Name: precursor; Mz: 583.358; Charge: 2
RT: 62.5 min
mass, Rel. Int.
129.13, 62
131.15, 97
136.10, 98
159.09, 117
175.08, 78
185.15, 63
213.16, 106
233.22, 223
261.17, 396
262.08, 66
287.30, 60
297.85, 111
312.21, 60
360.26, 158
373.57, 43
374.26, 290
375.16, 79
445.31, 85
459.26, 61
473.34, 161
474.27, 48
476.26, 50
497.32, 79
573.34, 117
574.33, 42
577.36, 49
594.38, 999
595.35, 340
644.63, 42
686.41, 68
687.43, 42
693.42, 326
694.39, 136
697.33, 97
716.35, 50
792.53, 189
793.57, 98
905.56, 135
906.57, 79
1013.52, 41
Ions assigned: 175.08 (y1+); 497.32 (y4+); 594.38 (y5+); 297.85 (y5++); 693.42 (y6+); 792.53 (y7+); 905.56 (y8+); 261.17 (b2+); 374.26 (b3+); 473.34 (b4+); 577.36 (y5-NH3+); 233.22 (a2+); 445.31 (a4+); 375.16 (b3+ 13C); 474.27 (b4+ 13C); 595.35 (y5+ 13C); 694.39 (y6+ 13C); 793.57 (y7+ 13C); 906.57 (y8+ 13C)
Peptide call: LFLVVPPPQR (confidence 99%)
Chemical formula: C57H92N14O12; Monoisotopic mass: 1164.7019 Da; Intensity explained: 72%; Backbone bonds with an ion: 6 of 9; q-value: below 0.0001; From protein: NHS-like protein 1 (Nhsl1, Q8CAF4); Location: 1190-1199; Precursor neutral mass: 1164.701 Da

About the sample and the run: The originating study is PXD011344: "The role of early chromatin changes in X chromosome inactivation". This sample is of Mus musculus origin. Sample conditions: strain: TX1072 female embryonic stem cell line or derived clone; material: embryonic stem cell nuclear extract; extract: anti-FLAG immunoprecipitation, on-bead digest. Cleaved with trypsin. For these measurements the instrument was Orbitrap Fusion and fragmentation was done by HCD. Fragment masses are of low resolution, good to about 0.5 m/z.